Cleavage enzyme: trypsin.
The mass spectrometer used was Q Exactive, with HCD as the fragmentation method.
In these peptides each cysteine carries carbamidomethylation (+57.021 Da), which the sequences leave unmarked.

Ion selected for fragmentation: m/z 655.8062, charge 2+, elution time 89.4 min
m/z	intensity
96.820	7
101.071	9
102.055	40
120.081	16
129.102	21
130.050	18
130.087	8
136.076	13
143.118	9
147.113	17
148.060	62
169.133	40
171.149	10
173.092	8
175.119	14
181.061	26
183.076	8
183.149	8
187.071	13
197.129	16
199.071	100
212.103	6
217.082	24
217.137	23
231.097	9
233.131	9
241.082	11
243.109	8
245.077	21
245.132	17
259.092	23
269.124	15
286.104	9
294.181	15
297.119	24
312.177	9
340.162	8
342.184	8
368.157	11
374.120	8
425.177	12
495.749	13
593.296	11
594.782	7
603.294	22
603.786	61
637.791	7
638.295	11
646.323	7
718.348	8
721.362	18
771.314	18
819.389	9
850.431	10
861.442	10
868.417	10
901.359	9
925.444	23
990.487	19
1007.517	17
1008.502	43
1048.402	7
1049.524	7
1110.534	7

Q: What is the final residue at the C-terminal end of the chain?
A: K, that is, lysine.

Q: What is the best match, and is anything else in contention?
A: EAGGAGFQDAM(ox)LK [99%]

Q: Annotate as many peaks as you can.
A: 101.07 Imm-Q, 102.06 a1, 120.08 Imm-F, 129.10 y1-H2O, 130.09 y1-NH3, 147.11 y1, 173.09 a2, 183.08 b2-H2O, 297.12 b4-H2O, 368.16 b5-H2O, 425.18 b6-H2O, 593.30 y5, 721.36 y6, 861.44 y8-CH4SO, 868.42 y7, 925.44 y8, 1110.53 y11

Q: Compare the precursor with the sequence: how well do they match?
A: +0.5 ppm, based on a calculated m/z of 655.8059.

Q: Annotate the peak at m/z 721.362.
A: m/z 721.362 = y6; the last 6 residues (QDAMLK), charge 1+.

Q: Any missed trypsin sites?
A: No missed sites.

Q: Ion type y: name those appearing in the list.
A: y1, y5, y6, y7, y8 and y11.